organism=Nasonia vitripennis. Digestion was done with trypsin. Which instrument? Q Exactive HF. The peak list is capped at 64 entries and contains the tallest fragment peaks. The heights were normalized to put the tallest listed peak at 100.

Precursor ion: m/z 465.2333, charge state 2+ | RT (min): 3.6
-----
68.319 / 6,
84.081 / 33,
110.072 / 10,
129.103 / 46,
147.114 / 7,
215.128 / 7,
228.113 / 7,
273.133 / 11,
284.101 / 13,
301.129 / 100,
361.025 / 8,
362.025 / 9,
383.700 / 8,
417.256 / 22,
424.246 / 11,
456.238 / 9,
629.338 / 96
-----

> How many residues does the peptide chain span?
7 residues in total.

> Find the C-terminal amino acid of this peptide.
Arginine, i.e. R.

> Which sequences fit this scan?
YHPDKNR
Confidence: fairly confident

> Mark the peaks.
84.081  immonium K-NH3
110.072  immonium H
273.133  a2
301.129  b2
383.700  y6 2+
417.256  y3
629.338  y5

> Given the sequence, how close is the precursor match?
Using the theoretical m/z of 465.2330, one obtains an error of +0.6 ppm.